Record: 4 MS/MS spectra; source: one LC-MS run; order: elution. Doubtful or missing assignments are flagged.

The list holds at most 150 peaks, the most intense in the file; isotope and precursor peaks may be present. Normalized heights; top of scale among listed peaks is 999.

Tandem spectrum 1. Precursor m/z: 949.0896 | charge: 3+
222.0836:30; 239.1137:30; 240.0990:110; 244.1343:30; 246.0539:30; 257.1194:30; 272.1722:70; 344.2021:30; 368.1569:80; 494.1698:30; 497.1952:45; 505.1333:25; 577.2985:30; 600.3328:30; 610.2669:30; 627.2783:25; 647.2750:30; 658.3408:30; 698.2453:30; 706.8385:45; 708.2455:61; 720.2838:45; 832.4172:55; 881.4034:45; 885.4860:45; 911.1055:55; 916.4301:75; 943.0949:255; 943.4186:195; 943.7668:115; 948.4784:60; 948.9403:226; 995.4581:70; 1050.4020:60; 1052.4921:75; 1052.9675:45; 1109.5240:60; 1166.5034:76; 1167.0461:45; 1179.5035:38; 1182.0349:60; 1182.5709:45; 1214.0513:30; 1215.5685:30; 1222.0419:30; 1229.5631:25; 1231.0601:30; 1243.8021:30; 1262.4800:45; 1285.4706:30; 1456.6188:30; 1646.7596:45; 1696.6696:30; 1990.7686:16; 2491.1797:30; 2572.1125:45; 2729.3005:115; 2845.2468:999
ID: QQQENNNDLDSFFNS[Phospho]VSRPSSVPR
Reliability: tentative, 45%
Competing matches: QQQENNNDLDSFFNSVSRPSS[Phospho]VPR [speculative, 15%]; QQQENNNDLDSFFNSVSRPS[Phospho]SVPR [speculative, 10%]; QQQENNNDLDSFFNSVS[Phospho]RPSSVPR [speculative, 10%]
The peaks do not settle the modification site.
What each peak is for the leading candidate: 239.1137 (b2-H2O); 240.0990 (b2-NH3); 257.1194 (b2); 272.1722 (y2); 368.1569 (b3-NH3); 497.1952 (b4-NH3); 610.2669 (b5-H2O); 706.8385 (y12++); 832.4172 (y15-H3PO4++); 881.4034 (y15++); 885.4860 (y8); 916.4301 (p-H3PO4+++); 943.0949 (p-H2O+++); 943.4186 (p-H2O+++ M+1); 943.7668 (p-H2O+++ M+2); 995.4581 (y17++); 1052.4921 (y18++); 1109.5240 (y19++); 1166.5034 (y20++); 1182.0349 (y21-H3PO4++); 1222.0419 (y21-H2O++); 1231.0601 (y21++); 1646.7596 (y14); 2491.1797 (y22-H3PO4); 2572.1125 (y22-NH3); 2845.2468 (p)

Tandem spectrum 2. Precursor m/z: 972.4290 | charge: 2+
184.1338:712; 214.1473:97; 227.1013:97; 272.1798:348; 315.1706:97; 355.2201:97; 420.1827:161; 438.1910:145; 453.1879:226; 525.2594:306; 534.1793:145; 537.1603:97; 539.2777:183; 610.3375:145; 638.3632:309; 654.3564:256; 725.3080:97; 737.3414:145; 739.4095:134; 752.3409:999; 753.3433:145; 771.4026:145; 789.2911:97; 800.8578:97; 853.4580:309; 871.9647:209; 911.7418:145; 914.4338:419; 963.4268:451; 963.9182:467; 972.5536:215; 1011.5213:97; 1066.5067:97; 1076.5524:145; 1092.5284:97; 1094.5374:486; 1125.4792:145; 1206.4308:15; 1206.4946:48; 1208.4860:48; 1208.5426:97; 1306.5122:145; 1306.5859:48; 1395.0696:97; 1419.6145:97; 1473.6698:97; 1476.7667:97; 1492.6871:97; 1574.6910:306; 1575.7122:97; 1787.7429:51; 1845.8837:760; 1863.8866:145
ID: VPEAQITNSAT[Phospho]PTTT[Phospho]PR
Reliability: tentative, 40%
Competing matches: VPEAQITNS[Phospho]ATPTTT[Phospho]PR [speculative, 25%]; VPEAQIT[Phospho]NSATPTTT[Phospho]PR [speculative, 25%]
The peaks do not settle the modification site.
What each peak is for the leading candidate: 227.1013 (internal PE); 272.1798 (y2); 355.2201 (y3-H3PO4); 453.1879 (y3); 525.2594 (b5); 638.3632 (b6); 654.3564 (y6-H3PO4); 739.4095 (b7); 752.3409 (y6); 753.3433 (y6 M+1); 800.8578 (y14-H2O++); 853.4580 (b8); 963.4268 (p-H2O++); 963.9182 (p-H2O++ M+1); 1011.5213 (b10); 1094.5374 (b11-H3PO4); 1208.5426 (y11-H3PO4); 1306.5122 (y11); 1419.6145 (y12); 1473.6698 (b14-H2O); 1574.6910 (b15-H3PO4); 1575.7122 (b15-H3PO4 M+1)

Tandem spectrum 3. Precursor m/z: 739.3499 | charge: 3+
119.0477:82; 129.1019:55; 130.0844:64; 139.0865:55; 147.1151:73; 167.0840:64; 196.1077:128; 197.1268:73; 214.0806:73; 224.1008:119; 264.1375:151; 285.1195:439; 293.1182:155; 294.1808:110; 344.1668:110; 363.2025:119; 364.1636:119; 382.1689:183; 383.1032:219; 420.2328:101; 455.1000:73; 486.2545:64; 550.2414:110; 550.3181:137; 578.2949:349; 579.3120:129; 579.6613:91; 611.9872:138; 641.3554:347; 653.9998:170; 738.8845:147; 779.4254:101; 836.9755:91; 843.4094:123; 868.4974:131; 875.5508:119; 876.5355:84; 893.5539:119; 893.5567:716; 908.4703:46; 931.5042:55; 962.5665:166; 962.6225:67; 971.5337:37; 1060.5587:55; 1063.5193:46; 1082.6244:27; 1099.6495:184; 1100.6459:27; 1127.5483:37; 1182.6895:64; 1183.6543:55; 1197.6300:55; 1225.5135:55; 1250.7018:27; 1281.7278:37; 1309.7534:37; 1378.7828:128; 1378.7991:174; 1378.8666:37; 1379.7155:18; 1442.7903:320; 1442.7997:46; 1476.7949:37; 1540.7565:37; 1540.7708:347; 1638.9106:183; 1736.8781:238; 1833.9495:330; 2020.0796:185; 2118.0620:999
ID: ASGS[Phospho]PPVPVM[Oxidation]HS[Phospho]PPRPVTVK
Reliability: fair, 75%
Competing matches: AS[Phospho]GSPPVPVM[Oxidation]HS[Phospho]PPRPVTVK [speculative, 15%]
The peaks do not settle the modification site.
What each peak is for the leading candidate: 129.1019 (y1-H2O); 130.0844 (y1-NH3); 147.1151 (y1); 197.1268 (internal PV); 285.1195 (b4-H3PO4); 294.1808 (internal PPV); 344.1668 (internal PVM[Oxidation]); 382.1689 (b5-H3PO4); 383.1032 (b4); 550.3181 (y10-H3PO4++); 578.2949 (b7-H3PO4); 868.4974 (y16-H3PO4++); 875.5508 (y8-H2O); 876.5355 (y8-NH3); 893.5567 (y8); 908.4703 (y16-H2O++); 962.5665 (y9-H3PO4); 1060.5587 (y9); 1099.6495 (y10-H3PO4); 1100.6459 (y10-H3PO4 M+1); 1197.6300 (y10); 1225.5135 (b12-H3PO4); 1379.7155 (y12-CH4SO); 1442.7903 (y13-H3PO4); 1476.7949 (y13-CH4SO); 1540.7708 (y13); 1638.9106 (y15-H3PO4); 1736.8781 (y15); 1833.9495 (y16)

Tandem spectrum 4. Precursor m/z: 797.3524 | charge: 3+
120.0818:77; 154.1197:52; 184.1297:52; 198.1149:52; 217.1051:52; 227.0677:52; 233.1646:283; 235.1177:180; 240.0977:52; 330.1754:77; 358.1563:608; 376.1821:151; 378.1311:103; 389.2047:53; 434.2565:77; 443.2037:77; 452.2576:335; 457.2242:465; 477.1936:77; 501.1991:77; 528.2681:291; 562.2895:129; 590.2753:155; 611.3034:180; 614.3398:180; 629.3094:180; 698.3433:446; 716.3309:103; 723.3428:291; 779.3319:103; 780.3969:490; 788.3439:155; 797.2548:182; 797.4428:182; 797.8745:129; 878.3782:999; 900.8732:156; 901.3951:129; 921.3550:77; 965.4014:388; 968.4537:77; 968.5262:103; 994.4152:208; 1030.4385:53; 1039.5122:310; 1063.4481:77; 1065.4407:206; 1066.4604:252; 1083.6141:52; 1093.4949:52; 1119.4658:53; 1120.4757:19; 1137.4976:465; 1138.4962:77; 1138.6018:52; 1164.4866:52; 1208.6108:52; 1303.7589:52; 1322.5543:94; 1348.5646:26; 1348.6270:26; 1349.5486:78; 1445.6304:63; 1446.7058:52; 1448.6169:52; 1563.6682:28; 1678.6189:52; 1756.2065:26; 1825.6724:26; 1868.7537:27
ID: LFDDVSTS[Phospho]PPASYHEPDPHAK
Reliability: fair, 65%
Competing matches: LFDDVS[Phospho]TSPPASYHEPDPHAK [speculative, 15%]; LFDDVST[Phospho]SPPASYHEPDPHAK [speculative, 10%]
The peaks do not settle the modification site.
What each peak is for the leading candidate: 120.0818 (imm(F)); 233.1646 (a2); 376.1821 (b3); 378.1311 (internal FDD); 452.2576 (y4); 477.1936 (internal FDDV); 562.2895 (a5); 590.2753 (b5); 723.3428 (y13++); 900.8732 (y16++); 1065.4407 (y19++); 1093.4949 (y9); 1348.6270 (y12)

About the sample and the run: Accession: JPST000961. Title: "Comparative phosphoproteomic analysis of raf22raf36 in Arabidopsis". The origin of the sample is Arabidopsis thaliana. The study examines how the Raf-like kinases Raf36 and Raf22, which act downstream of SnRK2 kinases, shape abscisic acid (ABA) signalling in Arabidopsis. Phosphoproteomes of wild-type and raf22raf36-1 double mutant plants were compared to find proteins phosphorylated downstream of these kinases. Phosphopeptide-enriched protein digests from Arabidopsis plants analysed by LC-MS/MS on a TripleTOF 5600. The proteins were cleaved with trypsin. The measurements were made on TripleTOF 5600.